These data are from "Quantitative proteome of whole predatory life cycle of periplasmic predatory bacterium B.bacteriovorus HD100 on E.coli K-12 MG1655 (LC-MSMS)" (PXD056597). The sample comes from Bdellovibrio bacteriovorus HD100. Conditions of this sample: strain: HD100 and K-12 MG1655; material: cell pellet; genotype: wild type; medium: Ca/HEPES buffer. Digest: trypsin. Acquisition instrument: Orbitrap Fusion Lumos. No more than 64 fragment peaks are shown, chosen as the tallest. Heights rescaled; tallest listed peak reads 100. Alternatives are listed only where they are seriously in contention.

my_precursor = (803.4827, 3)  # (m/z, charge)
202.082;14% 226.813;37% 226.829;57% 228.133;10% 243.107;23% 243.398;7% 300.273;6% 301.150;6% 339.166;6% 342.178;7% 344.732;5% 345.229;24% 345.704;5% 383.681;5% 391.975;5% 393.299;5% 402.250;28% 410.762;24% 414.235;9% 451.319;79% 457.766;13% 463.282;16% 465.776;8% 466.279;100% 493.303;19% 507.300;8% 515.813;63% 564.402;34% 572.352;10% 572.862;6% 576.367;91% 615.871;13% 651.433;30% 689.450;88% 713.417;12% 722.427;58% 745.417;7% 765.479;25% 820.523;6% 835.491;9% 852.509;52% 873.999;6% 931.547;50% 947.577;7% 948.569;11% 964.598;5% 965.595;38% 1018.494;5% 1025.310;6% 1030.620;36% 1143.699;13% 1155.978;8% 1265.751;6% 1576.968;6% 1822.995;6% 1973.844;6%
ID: (tmtpro)-SALINQVLSNVLSNSIK(tmtpro) (99%)
Mods: a TMTpro tag on the N-terminus and a TMTpro tag on K17; Chemical formula: C94[13C]14H188N24[15N]4O32; Monoisotopic mass: 2407.4296 Da; Explained intensity: 52%; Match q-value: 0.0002; From protein: histidine kinase (hik, Q6MJE5); Neutral mass: 2407.426 Da; Stretches of unproven order: S1-A2, N5-Q6, S9-V11
Matched peaks: 202.082 -> SN internal, 228.133 -> IN internal, 243.107 -> NQ internal, 301.150 -> SNV internal, 342.178 -> NQV internal, 414.235 -> VLSN internal, 451.319 -> y1, 463.282 -> b2, 564.402 -> y2, 576.367 -> b3, 651.433 -> y3, 689.450 -> b4, 765.479 -> y4, 835.491 -> y5-NH3, 852.509 -> y5, 931.547 -> b6, 947.577 -> y6-H2O, 948.569 -> y6-NH3, 965.595 -> y6, 1030.620 -> b7, 1143.699 -> b8